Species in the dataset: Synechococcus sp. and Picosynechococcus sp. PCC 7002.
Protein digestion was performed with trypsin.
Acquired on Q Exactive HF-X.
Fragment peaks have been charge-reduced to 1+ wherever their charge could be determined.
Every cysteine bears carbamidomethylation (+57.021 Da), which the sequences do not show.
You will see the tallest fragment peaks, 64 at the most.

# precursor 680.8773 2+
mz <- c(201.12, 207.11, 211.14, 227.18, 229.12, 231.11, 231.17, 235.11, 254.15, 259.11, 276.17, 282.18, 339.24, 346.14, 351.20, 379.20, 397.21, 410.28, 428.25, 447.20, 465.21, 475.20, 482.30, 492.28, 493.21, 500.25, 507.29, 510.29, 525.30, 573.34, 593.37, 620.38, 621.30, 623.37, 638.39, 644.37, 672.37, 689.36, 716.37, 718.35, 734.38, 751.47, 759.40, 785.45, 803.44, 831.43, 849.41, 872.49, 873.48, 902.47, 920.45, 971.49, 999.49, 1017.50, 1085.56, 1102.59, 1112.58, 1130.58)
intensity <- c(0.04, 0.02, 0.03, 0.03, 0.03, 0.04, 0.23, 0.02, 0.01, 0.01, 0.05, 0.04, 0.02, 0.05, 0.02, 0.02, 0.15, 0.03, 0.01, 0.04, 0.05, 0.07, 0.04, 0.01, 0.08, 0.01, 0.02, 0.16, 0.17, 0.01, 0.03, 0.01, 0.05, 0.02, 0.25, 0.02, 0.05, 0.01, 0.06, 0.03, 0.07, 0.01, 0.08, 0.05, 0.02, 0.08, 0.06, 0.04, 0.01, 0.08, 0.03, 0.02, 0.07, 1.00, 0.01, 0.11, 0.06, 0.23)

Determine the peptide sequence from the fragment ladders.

With m/z 680.8773 and charge 2+, the precursor has a neutral mass of 1359.740 Da.

Reading the b ions from the N-terminus, with a proton (1.007) as the start:
b2 259.11: +258.10 = a mass that would fit E + E
b3 346.14: +87.03 = S
b4 493.21: +147.07 = F
b5 621.30: +128.09 = K
b6 718.35: +97.05 = P
b7 831.43: +113.08 = L/I
b8 902.47: +71.04 = A
b9 1017.50: +115.03 = D
b10 1130.58: +113.08 = L/I
Going from the last b ion to the whole peptide (MH+ minus water): 212.16 = possibly L/I + V (order not shown)

Together the steps give <258.10>SFKPLADL<212.16>, with each open stretch written as its mass. L = Leu or Ile.

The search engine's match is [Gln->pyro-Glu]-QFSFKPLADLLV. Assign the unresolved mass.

[Gln->pyro-Glu]-QF accounts for the 258.10 gap (calc. 258.100).
LV accounts for the 212.16 gap (calc. 212.152).
Calculated mass 1359.744 Da; observed 1359.740 Da.

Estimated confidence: 0.99
Fragment assignments: DL-CO internal 201.12, FS-CO internal 207.11, PL internal 211.14, LL internal 227.18, DL internal 229.12, a(2) 231.11, y(2) 231.17, FS internal 235.11, b(2) 259.11, FK internal 276.17, PLA internal 282.18, KPL internal 339.24, b(3) 346.14, PLAD internal 397.21, a(4) 465.21, b(4)-H2O 475.20, b(4) 493.21, b(9)-H2O(2+) 500.25, PLADL internal 510.29, b(5) 621.30, PLADLL internal 623.37, p-NH3(2+) 672.37, b(6) 718.35, a(7) 803.44, b(7) 831.43, b(8) 902.47, b(9)-H2O 999.49, b(9) 1017.50, a(10) 1102.59, b(10)-H2O 1112.58, b(10) 1130.58